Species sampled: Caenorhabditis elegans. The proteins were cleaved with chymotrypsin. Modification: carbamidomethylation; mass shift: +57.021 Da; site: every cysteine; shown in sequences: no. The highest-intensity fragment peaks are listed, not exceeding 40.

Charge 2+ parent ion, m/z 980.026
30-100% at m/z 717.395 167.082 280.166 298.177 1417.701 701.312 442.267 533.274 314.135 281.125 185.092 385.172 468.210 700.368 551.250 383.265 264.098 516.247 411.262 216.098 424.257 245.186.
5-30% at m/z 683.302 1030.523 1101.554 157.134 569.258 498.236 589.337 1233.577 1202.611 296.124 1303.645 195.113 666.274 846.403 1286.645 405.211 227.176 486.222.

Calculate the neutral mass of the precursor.
A neutral mass of 1958.037 Da follows from (m/z − 1.00728) × 2.

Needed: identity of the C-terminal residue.
L/I, that is, leucine or isoleucine.

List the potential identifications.
  AIKEFQPTDATTNPSLIL [99%]

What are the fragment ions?
a2+ at 157.134, y2-H2O+ at 227.176, y2+ at 245.186, int(PSL-H2O) at 280.166, int(PTD-H2O) at 296.124, int(PSL) at 298.177, int(PTD) at 314.135, int(PTDA) at 385.172, int(KEF) at 405.211, int(PSLI) at 411.262, b4-H2O+ at 424.257, b4+ at 442.267, int(PTDAT) at 486.222, int(KEFQ) at 533.274, b5+ at 589.337, b6-NH3+ at 700.368, b6+ at 717.395, b9+ at 1030.523, b10+ at 1101.554, b11+ at 1202.611, b12+ at 1303.645, b13+ at 1417.701

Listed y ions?
y2.

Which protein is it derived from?
Transaldolase (tald-1, Q966C7), residues 22 to 39.

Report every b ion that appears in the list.
b4, b5, b6, b9, b10, b11, b12 and b13.